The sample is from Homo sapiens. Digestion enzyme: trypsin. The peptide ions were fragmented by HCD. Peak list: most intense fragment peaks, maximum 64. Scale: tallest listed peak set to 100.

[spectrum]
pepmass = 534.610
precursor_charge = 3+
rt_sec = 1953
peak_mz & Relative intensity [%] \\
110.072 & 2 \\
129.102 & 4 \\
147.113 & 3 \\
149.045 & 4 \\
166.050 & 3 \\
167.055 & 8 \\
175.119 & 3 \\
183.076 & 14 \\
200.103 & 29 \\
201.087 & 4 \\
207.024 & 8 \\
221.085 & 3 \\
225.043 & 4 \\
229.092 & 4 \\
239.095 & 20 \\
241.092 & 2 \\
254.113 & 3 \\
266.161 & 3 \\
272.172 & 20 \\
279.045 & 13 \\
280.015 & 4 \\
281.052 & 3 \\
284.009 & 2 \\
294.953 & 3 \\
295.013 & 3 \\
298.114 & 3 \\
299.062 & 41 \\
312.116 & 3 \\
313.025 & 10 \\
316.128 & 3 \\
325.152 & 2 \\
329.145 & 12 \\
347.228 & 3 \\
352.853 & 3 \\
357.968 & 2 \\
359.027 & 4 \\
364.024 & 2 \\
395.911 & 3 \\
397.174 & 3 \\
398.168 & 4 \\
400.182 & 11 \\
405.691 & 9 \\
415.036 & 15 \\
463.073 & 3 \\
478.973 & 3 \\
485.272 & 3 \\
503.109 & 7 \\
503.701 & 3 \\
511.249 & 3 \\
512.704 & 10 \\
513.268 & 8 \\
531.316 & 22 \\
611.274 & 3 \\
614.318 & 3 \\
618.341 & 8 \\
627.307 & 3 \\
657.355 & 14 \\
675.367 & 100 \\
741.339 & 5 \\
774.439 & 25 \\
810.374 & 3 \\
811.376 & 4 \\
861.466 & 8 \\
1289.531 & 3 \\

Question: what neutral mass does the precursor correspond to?
1600.808 Da, i.e. (m/z − 1.00728) × 3.

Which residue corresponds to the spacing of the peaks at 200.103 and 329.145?
A gap of 129.042 fits glutamate (E), residue mass 129.043.

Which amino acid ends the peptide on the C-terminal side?
That is lysine (K).

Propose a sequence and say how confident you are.
AQEAINNSVGSPSSIK
Match probability: 99%

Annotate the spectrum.
y1-H2O+ 129.102
y1+ 147.113
b2-NH3+ 183.076
b2+ 200.103
internal-EA 201.087
internal-NN 229.092
y5++ 266.161
b3-NH3+ 312.116
b3+ 329.145
y3+ 347.228
b4+ 400.182
a5+ 485.272
b5+ 513.268
y5+ 531.316
y6+ 618.341
b6+ 627.307
y7-H2O+ 657.355
y7+ 675.367
y8+ 774.439
b8-H2O+ 810.374
y9+ 861.466

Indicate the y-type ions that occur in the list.
y1, y3, y5, y6, y7, y8 and y9.